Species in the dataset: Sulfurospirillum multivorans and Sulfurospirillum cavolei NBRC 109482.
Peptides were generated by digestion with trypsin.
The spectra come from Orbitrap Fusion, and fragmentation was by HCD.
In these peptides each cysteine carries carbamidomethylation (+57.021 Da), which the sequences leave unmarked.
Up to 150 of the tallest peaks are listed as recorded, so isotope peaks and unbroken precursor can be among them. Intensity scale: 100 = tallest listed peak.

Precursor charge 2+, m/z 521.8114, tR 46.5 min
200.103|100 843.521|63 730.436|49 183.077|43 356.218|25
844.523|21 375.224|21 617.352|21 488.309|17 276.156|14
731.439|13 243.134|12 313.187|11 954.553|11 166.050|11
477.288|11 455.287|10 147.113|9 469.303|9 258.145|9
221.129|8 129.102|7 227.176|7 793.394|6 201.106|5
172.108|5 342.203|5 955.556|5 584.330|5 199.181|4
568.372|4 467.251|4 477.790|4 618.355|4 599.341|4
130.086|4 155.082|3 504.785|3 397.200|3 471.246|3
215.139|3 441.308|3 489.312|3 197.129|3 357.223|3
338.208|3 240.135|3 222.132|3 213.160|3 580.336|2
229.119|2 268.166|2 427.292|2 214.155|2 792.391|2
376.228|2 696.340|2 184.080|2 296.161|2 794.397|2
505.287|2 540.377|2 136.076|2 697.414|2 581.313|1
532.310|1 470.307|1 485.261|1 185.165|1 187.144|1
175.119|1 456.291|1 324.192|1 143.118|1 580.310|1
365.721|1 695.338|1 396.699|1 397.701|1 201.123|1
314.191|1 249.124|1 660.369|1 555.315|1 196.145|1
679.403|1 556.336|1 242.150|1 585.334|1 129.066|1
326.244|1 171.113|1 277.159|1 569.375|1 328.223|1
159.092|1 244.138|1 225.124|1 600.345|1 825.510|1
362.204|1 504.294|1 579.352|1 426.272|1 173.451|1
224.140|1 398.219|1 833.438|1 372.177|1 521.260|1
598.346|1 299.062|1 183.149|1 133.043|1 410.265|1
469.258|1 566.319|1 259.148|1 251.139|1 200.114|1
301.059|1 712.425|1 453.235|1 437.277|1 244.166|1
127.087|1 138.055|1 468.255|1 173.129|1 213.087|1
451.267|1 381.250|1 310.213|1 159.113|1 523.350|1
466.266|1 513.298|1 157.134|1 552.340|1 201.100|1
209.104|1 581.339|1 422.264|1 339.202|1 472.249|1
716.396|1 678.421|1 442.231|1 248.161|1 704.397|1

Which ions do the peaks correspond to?
y1 +K 147.113 | y2 +E 276.156 | y3 +V 375.224 | y4 +I 488.309 | y5 +E 617.352 | y6 +L 730.436 | y6^2 365.721 | y7 +I 843.521 | y7^2 422.264 | b2 +AQ 200.103 | b3 +I 313.187 | b4 +L 426.272 | b5 +E 555.315 | y1-H2O 129.102 | y1-NH3 130.086 | y2-H2O 258.145 | y5-H2O 599.341 | y6-H2O 712.425 | y7-H2O 825.510 | y8-NH3 954.553 | y8-H2O^2 477.288 | b2-NH3 183.077 | b3-NH3 296.161 | a2 172.108 | precursor-NH3^2 513.298 | int. IV-CO 185.165 | int. IL-CO 199.181 | int. VE-CO 201.123 | int. IV 213.160 | int. QI-CO 214.155 | int. LE-CO 215.139 | int. LE-H2O 225.124 | int. IL 227.176 | int. VE 229.119 | int. QI 242.150 | int. LE 243.134 | int. EIV-H2O 324.192 | int. ILE-H2O 338.208 | int. EIV 342.203 | int. ILE 356.218 | int. LEIV 455.287 | int. ILEI 469.303 | int. EIVE 471.246 | b2-NH3+i 184.080 | b2+i 201.106 | int. LE+i 244.138 | y2-H2O+i 259.148 | y2+i 277.159 | b3+i 314.191 | int. ILE+i 357.223 | y3+i 376.228 | int. LEIV+i 456.291 | int. ILEI+i 470.307 | int. EIVE+i 472.249 | y8-H2O^2+i 477.790 | y4+i 489.312 | y5-H2O+i 600.345 | y5+i 618.355 | y6+i 731.439 | y7+i 844.523 | y8-NH3+i 955.556

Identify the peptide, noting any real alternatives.
AQILEIVEK
Assignment confidence: 99%
Other candidates: none close

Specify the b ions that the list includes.
b2, b3, b4 and b5.

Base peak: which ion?
m/z: 200.103 | Ion: b2 | Description: the first 2 residues (AQ), charge 1+

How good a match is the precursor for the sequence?
Calc. m/z 521.8108, error +1.2 ppm.

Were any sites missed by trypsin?
It has none.